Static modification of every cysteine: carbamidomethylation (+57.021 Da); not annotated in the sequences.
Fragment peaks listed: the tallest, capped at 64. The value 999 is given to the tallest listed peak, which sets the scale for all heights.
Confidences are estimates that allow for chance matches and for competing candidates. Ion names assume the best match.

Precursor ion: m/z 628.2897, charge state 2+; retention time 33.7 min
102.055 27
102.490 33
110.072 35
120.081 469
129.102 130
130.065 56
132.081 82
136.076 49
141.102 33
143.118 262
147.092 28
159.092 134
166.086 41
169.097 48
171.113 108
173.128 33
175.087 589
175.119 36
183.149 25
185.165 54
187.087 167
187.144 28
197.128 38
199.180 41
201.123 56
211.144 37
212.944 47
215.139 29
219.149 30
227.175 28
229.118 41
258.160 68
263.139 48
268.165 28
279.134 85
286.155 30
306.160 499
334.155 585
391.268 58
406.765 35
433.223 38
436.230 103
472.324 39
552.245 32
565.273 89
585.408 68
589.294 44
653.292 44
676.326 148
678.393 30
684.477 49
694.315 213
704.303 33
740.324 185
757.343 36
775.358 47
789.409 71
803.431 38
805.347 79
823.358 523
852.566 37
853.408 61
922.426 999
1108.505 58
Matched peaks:
- 166.086: y1+
- 436.230: y3+
- 565.273: y4+
- 694.315: y5+
- 823.358: y6+
- 922.426: y7+
- 1108.505: y8+
- 334.155: b2+
- 433.223: b3+
- 805.347: y6-H2O+
- 306.160: a2+
- 201.123: internal VE-CO
- 229.118: internal VE
- 258.160: internal WV-CO
- 286.155: internal WV
- 102.055: immonium E
- 120.081: immonium F
- 159.092: immonium W
Possible sequences:
1. FWVEEENRF, high, 99%
Formula: C59H78N14O17
Theoretical neutral mass: 1254.5669 Da
Precursor mass error: -1.7 ppm
Explained intensity: 55%
Bond coverage: 7 of 8
Specificity: one end was not made by the enzyme
Stretches of unproven order: N7-R8

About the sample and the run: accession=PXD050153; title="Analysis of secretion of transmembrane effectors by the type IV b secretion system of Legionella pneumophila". The biological material was derived from Legionella pneumophila. The digestion used trypsin. These are HCD spectra acquired on Q Exactive.